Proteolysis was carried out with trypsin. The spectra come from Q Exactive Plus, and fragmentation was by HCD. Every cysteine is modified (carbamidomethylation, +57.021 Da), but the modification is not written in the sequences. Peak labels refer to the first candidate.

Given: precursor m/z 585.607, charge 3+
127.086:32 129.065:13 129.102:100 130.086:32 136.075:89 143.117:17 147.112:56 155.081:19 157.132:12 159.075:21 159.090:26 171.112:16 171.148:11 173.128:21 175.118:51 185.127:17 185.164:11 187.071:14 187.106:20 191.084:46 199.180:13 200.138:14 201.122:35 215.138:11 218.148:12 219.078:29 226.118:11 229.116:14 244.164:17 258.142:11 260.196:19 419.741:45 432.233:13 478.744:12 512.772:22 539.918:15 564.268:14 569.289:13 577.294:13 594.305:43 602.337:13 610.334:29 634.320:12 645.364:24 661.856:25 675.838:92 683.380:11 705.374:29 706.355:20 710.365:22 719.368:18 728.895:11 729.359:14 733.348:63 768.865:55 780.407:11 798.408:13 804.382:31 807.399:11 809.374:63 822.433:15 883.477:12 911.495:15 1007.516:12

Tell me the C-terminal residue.
Arginine, R.

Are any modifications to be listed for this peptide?
Yes. The peptide carries the following: oxidation on M1.

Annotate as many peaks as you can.
y1+ +R	175.12
y3+ +WA	432.23
y4+ +H	569.29
y6++ +RL	419.74
y8++ +AD	512.77
y9++ +Y	594.31
y10++ +Y	675.84
y11++ +D	733.35
y12++ +A	768.87
y13++ +A	804.38
b2+ +M[+15.9949]A	219.08
y8-NH3+	1007.52
b2-CH4SO+	155.08
b3-CH4SO+	226.12
a2+	191.08
prec-CH4SO+++	564.27
imm Y	136.08
imm W	159.09

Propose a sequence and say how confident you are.
#1 M[+15.9949]AADYYADRLHWAR (almost certain)

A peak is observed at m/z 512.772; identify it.
The signal at m/z 512.772 is annotated y8++: the last 8 residues (ADRLHWAR), charge 2+.